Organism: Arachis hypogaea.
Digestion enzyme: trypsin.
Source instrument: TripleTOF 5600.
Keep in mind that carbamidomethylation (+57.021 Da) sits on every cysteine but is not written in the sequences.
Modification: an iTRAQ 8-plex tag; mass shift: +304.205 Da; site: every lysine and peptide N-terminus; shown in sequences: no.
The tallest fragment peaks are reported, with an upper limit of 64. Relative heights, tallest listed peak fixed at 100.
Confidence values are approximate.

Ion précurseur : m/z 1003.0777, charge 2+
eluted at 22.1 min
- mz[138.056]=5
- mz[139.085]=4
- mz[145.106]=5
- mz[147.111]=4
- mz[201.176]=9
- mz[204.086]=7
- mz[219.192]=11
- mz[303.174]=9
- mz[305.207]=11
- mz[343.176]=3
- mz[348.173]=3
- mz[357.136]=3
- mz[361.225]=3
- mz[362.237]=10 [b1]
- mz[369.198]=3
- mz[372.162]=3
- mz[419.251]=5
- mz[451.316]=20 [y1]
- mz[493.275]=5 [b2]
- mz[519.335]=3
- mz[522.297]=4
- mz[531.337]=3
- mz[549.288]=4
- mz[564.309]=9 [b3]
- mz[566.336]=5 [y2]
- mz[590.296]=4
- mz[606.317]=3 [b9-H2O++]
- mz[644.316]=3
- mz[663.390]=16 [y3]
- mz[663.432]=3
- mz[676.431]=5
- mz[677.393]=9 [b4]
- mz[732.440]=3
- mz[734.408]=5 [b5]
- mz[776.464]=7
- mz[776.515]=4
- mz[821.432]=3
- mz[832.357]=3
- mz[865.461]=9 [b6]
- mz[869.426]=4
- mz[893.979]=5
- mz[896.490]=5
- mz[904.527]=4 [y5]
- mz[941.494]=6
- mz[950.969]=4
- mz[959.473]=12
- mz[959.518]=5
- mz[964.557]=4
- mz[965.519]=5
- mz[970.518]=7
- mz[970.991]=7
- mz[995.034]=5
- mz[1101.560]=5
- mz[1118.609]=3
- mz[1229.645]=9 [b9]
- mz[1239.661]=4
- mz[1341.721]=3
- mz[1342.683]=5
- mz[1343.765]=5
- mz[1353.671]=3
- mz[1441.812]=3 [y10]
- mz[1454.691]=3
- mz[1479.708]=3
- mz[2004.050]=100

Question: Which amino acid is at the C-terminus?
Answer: Lysine, symbol K.

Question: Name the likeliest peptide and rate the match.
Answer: GMALGMVHQLPDK
Estimated probability: 0.99
Next best: none in contention

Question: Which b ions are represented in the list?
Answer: b1, b2, b3, b4, b5, b6 and b9.

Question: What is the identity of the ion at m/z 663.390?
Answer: m/z 663.390 is assigned as y3, that is, the last 3 residues (PDK), charge 1+.

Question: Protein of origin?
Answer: C2H2-type domain-containing protein (Ahy_A07g033220, A0A445C8I5), residues 955 to 967 (shared; other genes: 1).

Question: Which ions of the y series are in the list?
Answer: y1, y2, y3, y5 and y10.